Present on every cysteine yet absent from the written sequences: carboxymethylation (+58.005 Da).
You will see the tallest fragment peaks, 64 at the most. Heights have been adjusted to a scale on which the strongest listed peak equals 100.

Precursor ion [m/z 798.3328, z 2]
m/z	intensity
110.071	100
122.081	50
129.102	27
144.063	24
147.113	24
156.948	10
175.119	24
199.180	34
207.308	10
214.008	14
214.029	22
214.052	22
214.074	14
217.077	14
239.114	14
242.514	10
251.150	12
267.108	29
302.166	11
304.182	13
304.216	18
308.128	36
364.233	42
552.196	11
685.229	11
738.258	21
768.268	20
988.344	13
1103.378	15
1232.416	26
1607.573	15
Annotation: [(110.071, "immonium H"), (129.102, "y1-H2O"), (147.113, "y1"), (199.180, "a2"), (239.114, "int HE-CO"), (251.150, "int IH"), (267.108, "int HE"), (308.128, "y2"), (364.233, "b3"), (552.196, "y4"), (768.268, "y6"), (988.344, "y8"), (1103.378, "y9"), (1232.416, "y10")]
Plausible peptides:
1) IIHEDGYSEDECK: secure
Modifications: only the fixed ones | Theoretical neutral mass: 1594.6457 Da | Explained intensity: 57% | Bond coverage: 7 of 12 | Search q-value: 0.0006 | Measured neutral mass: 1594.651 Da | Order not shown by the fragments: I1-H3, G6-Y7, S8-E9, D10-E11

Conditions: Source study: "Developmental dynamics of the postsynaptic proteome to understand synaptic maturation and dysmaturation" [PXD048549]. The study covers Callithrix jacchus and Mus musculus. The study tracks how the protein composition of the postsynaptic density changes during brain development in mice (2 to 12 weeks) and common marmosets (0 to 24 months) using label-free proteomics of purified postsynaptic density fractions. This dataset holds a single marmoset brain run, so it supports no within-dataset comparison. Sample conditions: health: normal; time: adult; extract: postsynaptic density fraction. The protease used was trypsin. Tandem mass spectra were obtained on Q Exactive HF-X by means of HCD fragmentation.